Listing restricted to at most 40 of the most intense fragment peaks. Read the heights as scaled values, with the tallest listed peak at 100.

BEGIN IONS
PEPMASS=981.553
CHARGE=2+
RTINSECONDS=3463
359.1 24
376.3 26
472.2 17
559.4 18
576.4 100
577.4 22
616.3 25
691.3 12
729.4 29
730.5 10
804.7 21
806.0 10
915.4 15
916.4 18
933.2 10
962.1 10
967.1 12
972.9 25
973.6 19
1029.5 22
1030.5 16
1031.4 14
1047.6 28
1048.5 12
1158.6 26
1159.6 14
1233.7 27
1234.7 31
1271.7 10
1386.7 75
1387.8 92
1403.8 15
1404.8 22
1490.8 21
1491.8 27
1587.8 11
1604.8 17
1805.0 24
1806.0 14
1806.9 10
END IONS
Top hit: [+229.1629]-EISGLWNELDSLK[+229.1629]
Probability correct: 99%
Modified residues: a TMT 6/10/11-plex tag on the N-terminus and a TMT 6/10/11-plex tag on K13
Theoretical neutral mass: 1961.0875 Da
Bonds covered: 11 of 12
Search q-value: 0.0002
Source protein: Kinectin (KTN1, Q86UP2)
Taxon: Homo sapiens
Precursor neutral mass: 1961.091 Da
Peak identities:
376.3	y1
576.4	y3
691.3	y4
804.7	y5
1047.6	y7
1233.7	y8
1403.8	y10
1490.8	y11
359.1	b1
472.2	b2
559.4	b3
616.3	b4
729.4	b5
915.4	b6
1029.5	b7
1158.6	b8
1271.7	b9
1386.7	b10
577.4	y3 M+1
730.5	b5 M+1
1048.5	y7 M+1
1159.6	b8 M+1

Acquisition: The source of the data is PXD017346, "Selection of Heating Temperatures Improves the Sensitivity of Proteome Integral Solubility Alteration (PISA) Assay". Derived from Homo sapiens. Sample conditions: material: cell line lysate. Digestion was done with trypsin. Mass spectrometer Orbitrap Fusion, fragmentation CID. Low-resolution MS/MS; allow 0.5 m/z on fragment masses.